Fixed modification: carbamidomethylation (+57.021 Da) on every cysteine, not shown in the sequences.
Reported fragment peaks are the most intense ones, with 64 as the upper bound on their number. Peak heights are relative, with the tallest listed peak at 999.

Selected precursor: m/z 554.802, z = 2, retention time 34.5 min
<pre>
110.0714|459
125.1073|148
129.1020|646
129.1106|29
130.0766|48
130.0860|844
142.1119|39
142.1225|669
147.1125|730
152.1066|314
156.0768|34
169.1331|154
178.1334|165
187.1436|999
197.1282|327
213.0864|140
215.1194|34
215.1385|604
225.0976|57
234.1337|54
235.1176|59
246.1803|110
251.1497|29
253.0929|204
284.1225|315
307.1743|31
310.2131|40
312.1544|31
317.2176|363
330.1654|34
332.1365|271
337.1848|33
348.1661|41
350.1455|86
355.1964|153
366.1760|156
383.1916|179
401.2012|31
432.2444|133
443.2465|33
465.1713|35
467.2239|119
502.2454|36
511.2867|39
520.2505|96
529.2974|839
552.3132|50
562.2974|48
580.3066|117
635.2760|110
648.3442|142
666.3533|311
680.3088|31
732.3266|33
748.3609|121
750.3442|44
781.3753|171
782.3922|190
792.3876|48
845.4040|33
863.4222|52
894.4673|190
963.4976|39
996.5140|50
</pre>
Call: LTLDHPDAVK
Conf.: 99%
Modified residues: none
Chemical formula: C49H81N13O16
Calculated mass: 1107.5924 Da
Bond coverage: 8 of 9
Protein: Geranylgeranyl pyrophosphate synthase (GGPS1, O95749)
Protein's organism: Homo sapiens
Residues the ladder does not order: L1-T2
Assignments:
187.1436: a2+
130.0860: y1-NH3+
529.2974: y5+
147.1125: y1+
129.1020: y1-H2O+
215.1385: b2+
110.0714: imm H
317.2176: y3+
197.1282: b2-H2O+
284.1225: int(PDA)
666.3533: y6+
253.0929: int(DH)
894.4673: y8+
383.1916: int(PDAV)
781.3753: y7+
366.1760: int(LDH)
648.3442: y6-H2O+
213.0864: int(PD)
432.2444: y4+
467.2239: int(TLDH)
580.3066: b5+
246.1803: y2+
350.1455: int(DHP)
235.1176: int(HP)
225.0976: int(DH-CO)
863.4222: b8+
552.3132: a5+
792.3876: b7+
562.2974: b5-H2O+
310.2131: b3-H2O+
511.2867: y5-H2O+
465.1713: int(DHPD)
330.1654: int(TLD)
443.2465: b4+
312.1544: int(TLD-H2O)

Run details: The sample comes from Homo sapiens. Ions fragmented via HCD.